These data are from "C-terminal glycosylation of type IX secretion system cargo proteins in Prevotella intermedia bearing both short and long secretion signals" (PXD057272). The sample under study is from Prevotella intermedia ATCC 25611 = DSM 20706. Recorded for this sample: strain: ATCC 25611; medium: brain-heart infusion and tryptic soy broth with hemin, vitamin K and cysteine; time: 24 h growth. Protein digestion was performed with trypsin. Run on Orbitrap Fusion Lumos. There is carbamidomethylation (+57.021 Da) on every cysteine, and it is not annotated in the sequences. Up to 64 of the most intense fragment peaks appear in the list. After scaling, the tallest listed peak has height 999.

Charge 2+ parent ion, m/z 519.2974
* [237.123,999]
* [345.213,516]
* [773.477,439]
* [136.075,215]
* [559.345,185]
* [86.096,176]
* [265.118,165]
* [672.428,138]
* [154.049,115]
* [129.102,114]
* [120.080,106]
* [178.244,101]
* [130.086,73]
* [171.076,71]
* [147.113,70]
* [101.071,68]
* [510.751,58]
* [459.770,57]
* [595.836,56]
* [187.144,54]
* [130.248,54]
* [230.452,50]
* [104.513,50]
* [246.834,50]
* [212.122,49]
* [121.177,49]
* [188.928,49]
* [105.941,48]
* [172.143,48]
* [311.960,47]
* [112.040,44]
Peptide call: TYTLTLPTK (prob. 99%)
Modified residues: none
Molecular formula: C48H80N10O15
Theoretical neutral mass: 1036.5805 Da
Error: -0.2 ppm
Bond coverage: 5 of 8
Specificity: one end was not made by the enzyme
Residues whose order the peaks leave open: T1-Y2, T5-L6, P7-T8
Annotation: 147.113 is y1 | 345.213 is y3 | 559.345 is y5 | 672.428 is y6 | 773.477 is y7 | 265.118 is b2 | 129.102 is y1-H2O | 130.086 is y1-NH3 | 459.770 is y8-H2O²⁺ | 237.123 is a2 | 86.096 is imm(L/I) | 136.075 is imm(Y)